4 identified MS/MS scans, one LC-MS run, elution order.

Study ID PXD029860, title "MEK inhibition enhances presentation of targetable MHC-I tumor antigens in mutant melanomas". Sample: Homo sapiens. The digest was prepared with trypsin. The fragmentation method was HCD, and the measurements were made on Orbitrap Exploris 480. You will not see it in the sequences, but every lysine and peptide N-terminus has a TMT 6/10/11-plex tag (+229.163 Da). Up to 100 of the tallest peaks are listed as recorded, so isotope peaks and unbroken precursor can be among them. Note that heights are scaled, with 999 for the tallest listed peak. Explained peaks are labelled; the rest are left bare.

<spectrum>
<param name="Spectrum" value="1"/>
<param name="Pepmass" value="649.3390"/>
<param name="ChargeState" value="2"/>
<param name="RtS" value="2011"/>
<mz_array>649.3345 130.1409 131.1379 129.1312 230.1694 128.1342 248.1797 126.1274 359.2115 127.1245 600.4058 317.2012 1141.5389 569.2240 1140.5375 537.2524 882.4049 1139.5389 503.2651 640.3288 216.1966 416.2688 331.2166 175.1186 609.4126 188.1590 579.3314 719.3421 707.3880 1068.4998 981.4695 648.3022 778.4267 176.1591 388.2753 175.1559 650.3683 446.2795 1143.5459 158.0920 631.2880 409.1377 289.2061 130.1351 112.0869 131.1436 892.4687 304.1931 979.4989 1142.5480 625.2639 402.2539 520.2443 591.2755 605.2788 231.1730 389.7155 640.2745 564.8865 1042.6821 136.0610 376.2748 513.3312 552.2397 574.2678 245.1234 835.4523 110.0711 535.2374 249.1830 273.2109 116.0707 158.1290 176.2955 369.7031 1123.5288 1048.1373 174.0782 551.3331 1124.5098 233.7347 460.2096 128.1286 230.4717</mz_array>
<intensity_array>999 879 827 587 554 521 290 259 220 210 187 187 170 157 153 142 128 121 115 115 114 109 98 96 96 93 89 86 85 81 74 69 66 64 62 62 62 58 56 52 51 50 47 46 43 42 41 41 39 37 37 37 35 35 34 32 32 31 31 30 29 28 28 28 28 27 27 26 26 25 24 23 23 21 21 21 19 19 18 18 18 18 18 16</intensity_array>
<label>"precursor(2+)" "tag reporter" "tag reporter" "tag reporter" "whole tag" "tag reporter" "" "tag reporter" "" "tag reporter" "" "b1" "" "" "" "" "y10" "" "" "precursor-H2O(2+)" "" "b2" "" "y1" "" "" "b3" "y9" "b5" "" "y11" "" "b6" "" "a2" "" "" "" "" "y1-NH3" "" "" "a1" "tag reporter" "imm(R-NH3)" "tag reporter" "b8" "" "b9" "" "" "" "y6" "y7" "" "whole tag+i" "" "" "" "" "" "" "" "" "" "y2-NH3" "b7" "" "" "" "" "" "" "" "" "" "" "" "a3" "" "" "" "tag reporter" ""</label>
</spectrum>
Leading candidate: SVYAGAGGSGSR [99%]
Precursor mass error: +0.7 ppm
Cleavages seen: 9 of 11
Protein match: Keratin, type I cytoskeletal 18 (KRT18, P05783)
Location: 34-45
Order not fixed by the main ion series: A4-G5, G10-S11

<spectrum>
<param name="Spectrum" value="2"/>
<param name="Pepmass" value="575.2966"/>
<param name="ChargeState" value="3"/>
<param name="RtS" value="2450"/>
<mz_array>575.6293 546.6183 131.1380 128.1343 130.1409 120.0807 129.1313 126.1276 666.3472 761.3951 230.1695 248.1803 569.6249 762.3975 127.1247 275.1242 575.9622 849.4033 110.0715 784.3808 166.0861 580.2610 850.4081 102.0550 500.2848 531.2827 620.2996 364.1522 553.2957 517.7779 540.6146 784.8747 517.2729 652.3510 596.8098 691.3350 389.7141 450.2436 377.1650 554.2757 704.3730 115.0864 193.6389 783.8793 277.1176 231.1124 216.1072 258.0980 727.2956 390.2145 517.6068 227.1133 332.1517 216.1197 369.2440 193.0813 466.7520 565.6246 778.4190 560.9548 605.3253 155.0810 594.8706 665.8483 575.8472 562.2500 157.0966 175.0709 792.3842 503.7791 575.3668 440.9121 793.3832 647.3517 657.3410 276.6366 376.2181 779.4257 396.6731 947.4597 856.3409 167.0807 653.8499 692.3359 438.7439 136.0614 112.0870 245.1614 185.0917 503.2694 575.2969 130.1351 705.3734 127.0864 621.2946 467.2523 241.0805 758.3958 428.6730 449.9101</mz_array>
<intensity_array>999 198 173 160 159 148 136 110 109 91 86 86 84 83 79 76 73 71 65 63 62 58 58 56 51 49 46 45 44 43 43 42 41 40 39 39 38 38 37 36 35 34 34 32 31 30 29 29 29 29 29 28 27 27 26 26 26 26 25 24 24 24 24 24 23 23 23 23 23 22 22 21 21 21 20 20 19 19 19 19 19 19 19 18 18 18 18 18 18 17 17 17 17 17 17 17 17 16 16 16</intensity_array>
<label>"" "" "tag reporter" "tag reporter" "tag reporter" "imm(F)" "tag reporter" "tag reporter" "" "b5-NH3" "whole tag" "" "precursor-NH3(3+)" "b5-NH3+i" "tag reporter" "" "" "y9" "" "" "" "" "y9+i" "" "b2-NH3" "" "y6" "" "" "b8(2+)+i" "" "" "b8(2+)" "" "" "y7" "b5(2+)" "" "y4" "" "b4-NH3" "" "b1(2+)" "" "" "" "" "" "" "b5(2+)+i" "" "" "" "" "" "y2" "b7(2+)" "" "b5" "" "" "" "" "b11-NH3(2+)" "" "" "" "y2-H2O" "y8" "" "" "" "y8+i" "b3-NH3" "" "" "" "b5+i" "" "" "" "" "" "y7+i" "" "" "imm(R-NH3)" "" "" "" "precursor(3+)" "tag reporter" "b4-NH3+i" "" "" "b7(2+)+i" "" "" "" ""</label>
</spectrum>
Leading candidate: RMFGGPGTASRPSSS [99%]
Precursor mass error: +0.3 ppm
Cleavages seen: 8 of 14
Protein match: Vimentin (VIM, P08670)
Location: 13-27
Order not fixed by the main ion series: M2-G5, S10-R11, P12-S13

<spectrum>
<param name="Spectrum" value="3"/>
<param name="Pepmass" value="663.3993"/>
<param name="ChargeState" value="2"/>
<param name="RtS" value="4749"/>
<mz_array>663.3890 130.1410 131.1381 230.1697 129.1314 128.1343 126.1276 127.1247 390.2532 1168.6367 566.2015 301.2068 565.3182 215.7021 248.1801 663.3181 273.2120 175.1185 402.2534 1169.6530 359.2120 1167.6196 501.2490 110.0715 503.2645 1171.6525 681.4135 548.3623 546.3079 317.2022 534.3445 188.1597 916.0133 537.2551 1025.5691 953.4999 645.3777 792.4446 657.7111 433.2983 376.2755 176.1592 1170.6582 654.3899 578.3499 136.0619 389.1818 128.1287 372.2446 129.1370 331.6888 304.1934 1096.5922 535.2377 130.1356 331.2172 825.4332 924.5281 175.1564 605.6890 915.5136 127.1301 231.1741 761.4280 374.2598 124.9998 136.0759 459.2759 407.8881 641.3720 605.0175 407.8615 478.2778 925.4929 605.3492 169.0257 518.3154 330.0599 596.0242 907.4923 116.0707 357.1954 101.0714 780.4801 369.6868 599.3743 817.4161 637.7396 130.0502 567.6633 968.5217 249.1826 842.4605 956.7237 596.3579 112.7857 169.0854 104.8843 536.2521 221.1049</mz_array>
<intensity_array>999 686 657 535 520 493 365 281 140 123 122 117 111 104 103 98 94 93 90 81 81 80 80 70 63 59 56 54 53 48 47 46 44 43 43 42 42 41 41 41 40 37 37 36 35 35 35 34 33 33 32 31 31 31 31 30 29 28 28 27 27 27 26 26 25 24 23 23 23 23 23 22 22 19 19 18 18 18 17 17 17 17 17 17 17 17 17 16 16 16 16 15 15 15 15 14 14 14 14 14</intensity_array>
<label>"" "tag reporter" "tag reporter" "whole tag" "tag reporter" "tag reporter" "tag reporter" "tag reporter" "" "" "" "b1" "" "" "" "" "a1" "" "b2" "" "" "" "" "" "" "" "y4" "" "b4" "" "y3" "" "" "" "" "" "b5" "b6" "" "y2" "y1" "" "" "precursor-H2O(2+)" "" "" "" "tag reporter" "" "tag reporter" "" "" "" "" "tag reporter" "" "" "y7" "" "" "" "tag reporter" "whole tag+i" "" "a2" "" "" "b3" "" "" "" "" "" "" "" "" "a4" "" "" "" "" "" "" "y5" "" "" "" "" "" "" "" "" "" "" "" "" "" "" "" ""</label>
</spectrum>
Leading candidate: ATGSVFTGK [90%]
Precursor mass error: +6.3 ppm
Cleavages seen: 8 of 8
Protein match: Trans-3-hydroxy-L-proline dehydratase (L3HYPDH, Q96EM0)
Location: 302-310
Order not fixed by the main ion series: none

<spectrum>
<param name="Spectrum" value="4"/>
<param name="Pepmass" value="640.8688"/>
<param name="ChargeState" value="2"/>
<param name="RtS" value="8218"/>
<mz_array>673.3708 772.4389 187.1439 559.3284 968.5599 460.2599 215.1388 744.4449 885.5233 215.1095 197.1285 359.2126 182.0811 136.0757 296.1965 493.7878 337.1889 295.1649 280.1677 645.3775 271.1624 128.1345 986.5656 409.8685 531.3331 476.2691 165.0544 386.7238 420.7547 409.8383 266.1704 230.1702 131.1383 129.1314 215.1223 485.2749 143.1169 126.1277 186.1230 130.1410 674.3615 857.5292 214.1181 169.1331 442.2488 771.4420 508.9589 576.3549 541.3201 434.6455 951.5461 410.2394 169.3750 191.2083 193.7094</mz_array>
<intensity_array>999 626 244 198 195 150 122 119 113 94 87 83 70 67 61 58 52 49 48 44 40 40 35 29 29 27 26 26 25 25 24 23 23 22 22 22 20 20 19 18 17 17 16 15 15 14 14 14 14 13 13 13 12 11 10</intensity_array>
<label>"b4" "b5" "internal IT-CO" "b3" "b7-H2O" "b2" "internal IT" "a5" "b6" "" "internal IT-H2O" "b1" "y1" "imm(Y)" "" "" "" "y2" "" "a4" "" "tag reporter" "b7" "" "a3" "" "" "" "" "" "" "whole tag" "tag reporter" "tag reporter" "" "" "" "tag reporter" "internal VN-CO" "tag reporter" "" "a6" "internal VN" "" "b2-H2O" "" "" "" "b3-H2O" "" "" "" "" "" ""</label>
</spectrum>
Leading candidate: ETVNVITLY [99%]
Precursor mass error: +0.3 ppm
Cleavages seen: 8 of 8
Protein match: Tumor susceptibility gene 101 protein (TSG101, Q99816)
Location: 24-32
Order not fixed by the main ion series: none